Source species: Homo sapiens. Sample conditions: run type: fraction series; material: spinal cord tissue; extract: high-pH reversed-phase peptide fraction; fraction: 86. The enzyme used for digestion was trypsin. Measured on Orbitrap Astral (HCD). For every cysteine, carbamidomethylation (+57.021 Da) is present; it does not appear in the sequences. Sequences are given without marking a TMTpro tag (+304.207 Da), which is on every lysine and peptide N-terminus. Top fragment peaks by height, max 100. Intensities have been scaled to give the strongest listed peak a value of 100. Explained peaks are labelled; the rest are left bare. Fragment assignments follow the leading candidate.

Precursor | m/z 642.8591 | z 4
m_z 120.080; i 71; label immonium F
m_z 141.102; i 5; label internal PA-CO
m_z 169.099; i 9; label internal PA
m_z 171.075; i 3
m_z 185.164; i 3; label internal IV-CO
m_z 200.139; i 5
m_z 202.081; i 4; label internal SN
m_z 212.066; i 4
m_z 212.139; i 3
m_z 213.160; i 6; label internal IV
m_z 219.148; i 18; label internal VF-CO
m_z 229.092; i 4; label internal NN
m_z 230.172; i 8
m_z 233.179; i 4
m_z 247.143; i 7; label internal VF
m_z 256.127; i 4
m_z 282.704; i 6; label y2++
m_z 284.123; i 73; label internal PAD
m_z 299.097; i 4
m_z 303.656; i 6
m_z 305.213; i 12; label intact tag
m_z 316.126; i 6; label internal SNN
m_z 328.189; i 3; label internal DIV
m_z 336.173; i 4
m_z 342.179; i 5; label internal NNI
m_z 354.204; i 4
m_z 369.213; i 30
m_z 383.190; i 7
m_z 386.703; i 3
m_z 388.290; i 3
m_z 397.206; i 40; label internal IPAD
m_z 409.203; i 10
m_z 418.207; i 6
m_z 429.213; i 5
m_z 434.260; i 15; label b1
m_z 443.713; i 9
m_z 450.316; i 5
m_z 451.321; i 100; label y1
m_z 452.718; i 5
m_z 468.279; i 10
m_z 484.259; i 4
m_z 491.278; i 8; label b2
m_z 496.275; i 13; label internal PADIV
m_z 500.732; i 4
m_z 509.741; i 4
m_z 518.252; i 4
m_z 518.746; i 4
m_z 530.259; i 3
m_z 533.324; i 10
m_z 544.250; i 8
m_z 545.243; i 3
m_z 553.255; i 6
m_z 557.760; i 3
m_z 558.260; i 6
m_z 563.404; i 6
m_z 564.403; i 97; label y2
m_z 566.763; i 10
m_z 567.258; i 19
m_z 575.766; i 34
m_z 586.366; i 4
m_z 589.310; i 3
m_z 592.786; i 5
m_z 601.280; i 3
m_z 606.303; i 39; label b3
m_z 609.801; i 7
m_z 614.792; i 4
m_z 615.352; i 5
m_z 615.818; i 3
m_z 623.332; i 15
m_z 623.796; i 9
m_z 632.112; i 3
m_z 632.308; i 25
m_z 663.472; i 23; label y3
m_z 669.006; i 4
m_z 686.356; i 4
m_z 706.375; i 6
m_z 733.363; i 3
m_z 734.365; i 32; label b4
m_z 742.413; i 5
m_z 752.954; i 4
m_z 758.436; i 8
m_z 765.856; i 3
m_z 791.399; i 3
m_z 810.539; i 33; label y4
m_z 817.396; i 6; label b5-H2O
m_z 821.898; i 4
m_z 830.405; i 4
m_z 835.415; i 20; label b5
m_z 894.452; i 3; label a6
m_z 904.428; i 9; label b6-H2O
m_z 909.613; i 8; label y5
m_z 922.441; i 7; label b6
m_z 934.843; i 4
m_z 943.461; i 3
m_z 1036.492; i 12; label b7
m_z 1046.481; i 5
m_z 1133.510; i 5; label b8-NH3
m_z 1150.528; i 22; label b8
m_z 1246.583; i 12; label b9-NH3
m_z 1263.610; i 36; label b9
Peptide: EGDQTSNNIPADIVFVLK (99%)
Bonds covered: 14 of 17
Species: Homo sapiens
Measured neutral mass: 2567.407 Da